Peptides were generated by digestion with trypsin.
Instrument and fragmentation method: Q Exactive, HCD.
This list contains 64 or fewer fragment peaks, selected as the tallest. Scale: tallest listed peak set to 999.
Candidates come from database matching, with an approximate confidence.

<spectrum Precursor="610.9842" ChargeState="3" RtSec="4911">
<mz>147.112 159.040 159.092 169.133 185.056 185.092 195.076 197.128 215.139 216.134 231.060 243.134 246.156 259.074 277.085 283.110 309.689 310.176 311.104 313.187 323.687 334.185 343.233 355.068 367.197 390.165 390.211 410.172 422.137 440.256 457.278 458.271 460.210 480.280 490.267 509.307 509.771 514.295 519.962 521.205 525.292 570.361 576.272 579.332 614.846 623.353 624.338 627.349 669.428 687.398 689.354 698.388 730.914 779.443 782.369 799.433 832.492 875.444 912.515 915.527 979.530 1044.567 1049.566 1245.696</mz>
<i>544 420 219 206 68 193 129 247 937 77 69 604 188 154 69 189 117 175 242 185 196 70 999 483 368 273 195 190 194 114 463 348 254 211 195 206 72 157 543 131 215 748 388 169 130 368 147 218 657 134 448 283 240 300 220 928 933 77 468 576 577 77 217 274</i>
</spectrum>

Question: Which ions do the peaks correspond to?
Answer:
* 147.11 = y1
* 310.18 = y2
* 367.20 = y3
* 480.28 = y4
* 627.35 = y5
* 698.39 = y6
* 799.43 = y7
* 912.52 = y8
* 1049.57 = y9
* 525.29 = y9++
* 1245.70 = y11
* 623.35 = y11++
* 687.40 = y12++
* 730.91 = y13++
* 779.44 = y14++
* 519.96 = y14+++
* 159.04 = b1
* 782.37 = b7
* 313.19 = int. PSK
* 334.19 = int. PVH
* 509.31 = int. PSKPV

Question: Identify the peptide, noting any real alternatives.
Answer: [+43.0058]-DDPSKPVHLTAFLGYK
Posterior probability: 90%
Not ruled out: none close